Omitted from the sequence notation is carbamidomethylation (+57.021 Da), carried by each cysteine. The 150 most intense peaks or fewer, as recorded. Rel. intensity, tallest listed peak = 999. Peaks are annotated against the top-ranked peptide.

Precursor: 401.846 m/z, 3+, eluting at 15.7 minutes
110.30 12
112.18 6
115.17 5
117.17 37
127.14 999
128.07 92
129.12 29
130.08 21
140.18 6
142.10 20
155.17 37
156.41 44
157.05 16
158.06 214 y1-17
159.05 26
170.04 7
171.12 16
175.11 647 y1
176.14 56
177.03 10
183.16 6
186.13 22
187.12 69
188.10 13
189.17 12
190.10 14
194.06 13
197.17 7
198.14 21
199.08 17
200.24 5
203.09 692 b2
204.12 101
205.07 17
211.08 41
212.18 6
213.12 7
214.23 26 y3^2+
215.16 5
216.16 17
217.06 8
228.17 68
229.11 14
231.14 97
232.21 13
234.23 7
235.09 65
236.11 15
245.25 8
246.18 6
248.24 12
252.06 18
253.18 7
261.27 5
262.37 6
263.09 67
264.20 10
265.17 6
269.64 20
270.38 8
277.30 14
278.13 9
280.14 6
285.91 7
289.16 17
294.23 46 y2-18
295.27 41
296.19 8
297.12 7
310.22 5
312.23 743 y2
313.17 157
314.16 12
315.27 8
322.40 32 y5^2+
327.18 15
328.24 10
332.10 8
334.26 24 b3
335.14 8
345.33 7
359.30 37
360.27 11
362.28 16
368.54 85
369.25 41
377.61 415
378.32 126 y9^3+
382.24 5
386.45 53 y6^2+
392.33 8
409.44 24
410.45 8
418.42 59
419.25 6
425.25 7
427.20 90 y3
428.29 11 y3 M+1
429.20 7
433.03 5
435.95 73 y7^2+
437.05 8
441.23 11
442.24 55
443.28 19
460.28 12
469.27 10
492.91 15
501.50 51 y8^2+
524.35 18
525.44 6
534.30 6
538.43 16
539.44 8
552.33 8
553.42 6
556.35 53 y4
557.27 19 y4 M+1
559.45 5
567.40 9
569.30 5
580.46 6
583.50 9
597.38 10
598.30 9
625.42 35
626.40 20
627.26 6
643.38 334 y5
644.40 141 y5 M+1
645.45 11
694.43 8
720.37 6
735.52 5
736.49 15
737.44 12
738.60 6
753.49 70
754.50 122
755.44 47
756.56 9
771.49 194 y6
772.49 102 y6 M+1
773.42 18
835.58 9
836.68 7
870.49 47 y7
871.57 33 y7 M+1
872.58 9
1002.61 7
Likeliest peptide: AMMVQSEDHR (near certain, 99%)
Chemical formula: C47H78N16O17S2
Calculated mass: 1202.5172 Da
Intensity explained: 48%
Bonds covered: 9 of 9
Organism: Methylorubrum extorquens
Residues the ladder does not order: none

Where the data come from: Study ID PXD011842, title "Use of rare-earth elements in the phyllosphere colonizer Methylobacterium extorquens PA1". Species of origin: Methylorubrum extorquens PA1. Cells lysed in 8 M urea by sonication, reduced with TCEP, alkylated with iodoacetamide, trypsin-digested, C18-desalted; nanoLC on a 50 cm EASY-Spray C18 column, Orbitrap Fusion DDA top-speed with HCD and ion-trap MS2. Sample details: strain: PA1; material: bacterial cells. Proteins were proteolysed with trypsin. Spectra were acquired by HCD fragmentation; the instrument was Orbitrap Fusion. Fragment masses are of low resolution, good to about 0.5 m/z.